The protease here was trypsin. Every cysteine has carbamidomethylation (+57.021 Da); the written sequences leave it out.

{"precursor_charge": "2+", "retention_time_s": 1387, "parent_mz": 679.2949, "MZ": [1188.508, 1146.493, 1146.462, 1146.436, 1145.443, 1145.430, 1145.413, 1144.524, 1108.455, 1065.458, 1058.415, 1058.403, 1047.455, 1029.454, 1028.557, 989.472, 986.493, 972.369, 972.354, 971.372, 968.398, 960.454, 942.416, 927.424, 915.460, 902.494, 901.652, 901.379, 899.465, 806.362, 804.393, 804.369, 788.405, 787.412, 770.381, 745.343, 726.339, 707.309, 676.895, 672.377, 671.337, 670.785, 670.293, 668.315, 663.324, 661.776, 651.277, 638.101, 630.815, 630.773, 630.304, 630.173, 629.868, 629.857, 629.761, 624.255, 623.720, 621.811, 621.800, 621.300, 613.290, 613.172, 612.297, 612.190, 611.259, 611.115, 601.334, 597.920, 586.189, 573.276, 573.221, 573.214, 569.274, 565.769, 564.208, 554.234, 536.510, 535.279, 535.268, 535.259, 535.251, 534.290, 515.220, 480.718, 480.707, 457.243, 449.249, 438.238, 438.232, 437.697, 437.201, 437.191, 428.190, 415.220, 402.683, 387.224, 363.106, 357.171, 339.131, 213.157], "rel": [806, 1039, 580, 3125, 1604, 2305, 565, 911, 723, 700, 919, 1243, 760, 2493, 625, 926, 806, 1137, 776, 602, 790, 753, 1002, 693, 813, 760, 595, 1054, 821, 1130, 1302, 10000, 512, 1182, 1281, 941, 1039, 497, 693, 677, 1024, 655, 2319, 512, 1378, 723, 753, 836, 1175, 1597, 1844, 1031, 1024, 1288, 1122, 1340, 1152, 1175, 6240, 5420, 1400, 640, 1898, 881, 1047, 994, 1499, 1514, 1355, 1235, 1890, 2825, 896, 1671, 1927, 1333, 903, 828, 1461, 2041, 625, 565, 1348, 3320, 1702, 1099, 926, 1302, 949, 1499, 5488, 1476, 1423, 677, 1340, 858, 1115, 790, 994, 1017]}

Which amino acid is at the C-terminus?
Arginine, symbol R.

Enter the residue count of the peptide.
Residues: 12.

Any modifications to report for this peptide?
Yes. Present: phosphorylation on S5.

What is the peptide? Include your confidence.
VLSSS(ph)PGDSCLR
ID confidence: very high, 99%

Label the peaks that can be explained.
535.27 y4; 707.31 y6; 804.37 y7; 402.68 y7^2; 971.37 y8; 1058.40 y9; 1145.43 y10; 573.22 y10^2; 629.76 y11^2; 213.16 b2; 387.22 b4; 651.28 b6; 437.20 y8-H3PO4^2; 480.72 y9-H3PO4^2; 1047.46 y10-H3PO4; 564.21 y10-H2O^2; 630.30 precursor-H3PO4^2; 670.29 precursor-H2O^2; 670.79 precursor-NH3^2; 1146.44 y10 13C

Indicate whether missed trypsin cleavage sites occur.
Zero.

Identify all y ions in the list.
y4, y6, y7, y8, y9, y10 and y11.

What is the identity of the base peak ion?
At m/z 804.369: y7, corresponding to the last 7 residues (PGDSCLR), charge 1+.

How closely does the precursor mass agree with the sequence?
Calc. m/z 679.2945, error +0.6 ppm.